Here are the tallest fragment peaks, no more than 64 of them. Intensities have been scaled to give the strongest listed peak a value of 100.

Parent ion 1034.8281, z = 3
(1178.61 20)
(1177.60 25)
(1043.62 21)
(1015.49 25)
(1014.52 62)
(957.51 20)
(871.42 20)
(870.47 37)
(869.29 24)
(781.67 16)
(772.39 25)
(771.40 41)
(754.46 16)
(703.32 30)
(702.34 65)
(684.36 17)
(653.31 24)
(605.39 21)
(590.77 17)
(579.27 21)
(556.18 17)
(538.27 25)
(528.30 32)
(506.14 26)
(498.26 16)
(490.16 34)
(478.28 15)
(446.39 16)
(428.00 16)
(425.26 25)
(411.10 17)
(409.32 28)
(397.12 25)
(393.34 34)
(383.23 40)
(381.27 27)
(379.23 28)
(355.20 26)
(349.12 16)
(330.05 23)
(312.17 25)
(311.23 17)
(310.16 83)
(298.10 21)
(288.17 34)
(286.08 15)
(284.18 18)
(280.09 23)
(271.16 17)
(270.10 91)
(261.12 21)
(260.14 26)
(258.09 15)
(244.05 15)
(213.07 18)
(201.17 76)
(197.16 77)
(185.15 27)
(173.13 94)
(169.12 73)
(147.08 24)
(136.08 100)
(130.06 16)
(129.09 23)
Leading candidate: unassigned
Observed mass: 3101.462 Da

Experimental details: The sample was obtained from Mus musculus. Data acquired on Orbitrap Fusion Lumos. The fragment scans are low resolution (about ±0.5 m/z).